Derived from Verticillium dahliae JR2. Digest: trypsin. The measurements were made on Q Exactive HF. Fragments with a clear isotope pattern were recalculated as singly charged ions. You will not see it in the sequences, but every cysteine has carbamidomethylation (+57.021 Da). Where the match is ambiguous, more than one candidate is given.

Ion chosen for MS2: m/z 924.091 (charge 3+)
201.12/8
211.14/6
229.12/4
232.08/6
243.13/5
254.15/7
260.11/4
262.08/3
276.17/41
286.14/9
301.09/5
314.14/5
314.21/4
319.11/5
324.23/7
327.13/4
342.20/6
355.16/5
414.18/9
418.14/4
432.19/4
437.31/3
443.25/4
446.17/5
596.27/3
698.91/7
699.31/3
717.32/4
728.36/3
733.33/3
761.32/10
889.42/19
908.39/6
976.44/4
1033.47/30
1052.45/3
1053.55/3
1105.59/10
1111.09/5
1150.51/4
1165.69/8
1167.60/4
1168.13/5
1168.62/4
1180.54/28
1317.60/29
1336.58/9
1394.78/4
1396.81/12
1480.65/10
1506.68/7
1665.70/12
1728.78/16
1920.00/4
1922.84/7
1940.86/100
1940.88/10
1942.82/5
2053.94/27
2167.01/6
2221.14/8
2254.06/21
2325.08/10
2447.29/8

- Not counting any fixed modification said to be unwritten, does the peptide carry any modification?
  No reportable modification.

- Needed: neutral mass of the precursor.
  2769.251 Da, calculated as (m/z − 1.00728) × 3.

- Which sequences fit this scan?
  #1 ADVCASLIPDTFYHFGSPWSGADTR (confidence 99%)

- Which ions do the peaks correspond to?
  201.12 -> int SL; 211.14 -> int IP; 232.08 -> int CA; 260.11 -> int VC; 276.17 -> y2; 286.14 -> b3; 301.09 -> int CAS-18; 314.14 -> int PDT; 314.21 -> int SLI; 319.11 -> int CAS; 324.23 -> int LIP; 432.19 -> int CASL; 446.17 -> b4; 699.31 -> b7-18; 717.32 -> b7; 761.32 -> int PDTFYH; 889.42 -> y8; 976.44 -> y9; 1033.47 -> y10; 1180.54 -> y11; 1317.60 -> y12; 1480.65 -> y13; 1728.78 -> y15; 1922.84 -> y17-18; 1940.86 -> y17; 2053.94 -> y18; 2167.01 -> y19; 2254.06 -> y20; 2325.08 -> y21

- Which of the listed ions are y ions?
  y2, y8, y9, y10, y11, y12, y13, y15, y17, y18, y19, y20 and y21.

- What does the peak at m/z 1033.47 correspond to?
  m/z 1033.47 = y10; the last 10 residues (GSPWSGADTR), charge 1+.